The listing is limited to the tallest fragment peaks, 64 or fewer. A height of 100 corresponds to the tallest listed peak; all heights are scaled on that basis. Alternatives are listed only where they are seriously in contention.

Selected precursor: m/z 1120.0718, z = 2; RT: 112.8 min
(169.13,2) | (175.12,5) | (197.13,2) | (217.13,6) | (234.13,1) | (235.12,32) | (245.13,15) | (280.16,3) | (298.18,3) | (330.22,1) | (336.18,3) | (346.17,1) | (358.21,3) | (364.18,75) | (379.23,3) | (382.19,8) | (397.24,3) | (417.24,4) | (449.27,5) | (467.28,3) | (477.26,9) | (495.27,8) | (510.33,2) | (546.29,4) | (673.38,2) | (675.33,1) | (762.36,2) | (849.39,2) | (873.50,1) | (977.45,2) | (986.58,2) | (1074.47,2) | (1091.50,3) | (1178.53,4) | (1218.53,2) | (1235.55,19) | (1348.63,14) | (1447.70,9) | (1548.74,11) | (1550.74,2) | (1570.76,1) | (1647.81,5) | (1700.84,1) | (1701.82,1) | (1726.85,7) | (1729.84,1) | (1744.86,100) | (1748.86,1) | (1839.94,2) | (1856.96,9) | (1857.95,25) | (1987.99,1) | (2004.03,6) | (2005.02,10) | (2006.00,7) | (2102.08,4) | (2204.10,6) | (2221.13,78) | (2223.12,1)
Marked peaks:
175.12	y1
417.24	y3
546.29	y4
675.33	y5
762.36	y6
849.39	y7
977.45	y8
1091.50	y9
1178.53	y10
1235.55	y11
1348.63	y12
1447.70	y13
1548.74	y14
1647.81	y15
1744.86	y16
1857.95	y17
2005.02	y18
2102.08	y19
235.12	b2
382.19	b3
495.27	b4
1074.47	y9-NH3
1218.53	y11-NH3
1726.85	y16-H2O
1839.94	y17-H2O
1987.99	y18-NH3
364.18	b3-H2O
477.26	b4-H2O
673.38	b6-H2O
873.50	b8-H2O
986.58	b9-H2O
467.28	a4
169.13	internal-PV-CO
197.13	internal-PV
217.13	internal-PF-CO
245.13	internal-PF
280.16	internal-PVT-H2O
298.18	internal-PVT
358.21	internal-PFI
397.24	internal-PVTV
510.33	internal-PVTVI
Suggested sequence: HPFIPVTVIGSNQSSEELER 99%
PTMs: none
Theoretical neutral mass: 2238.1281 Da
Precursor error: +0.4 ppm
Bonds covered: 18 of 19
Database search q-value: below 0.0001
Protein match: Putative gelsolin (A0A3Q0KUI2)
Organism: Schistosoma mansoni
Measured neutral mass: 2238.129 Da
Order taken from the database: L18-E19

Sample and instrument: Sample source (organism): Schistosoma mansoni. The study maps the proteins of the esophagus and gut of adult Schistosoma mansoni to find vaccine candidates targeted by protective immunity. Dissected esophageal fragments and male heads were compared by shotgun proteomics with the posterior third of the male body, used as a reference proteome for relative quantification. Sample details: material: male posterior third (back end); time: adult, 45 days after mouse infection; sex: male. Digestion: trypsin.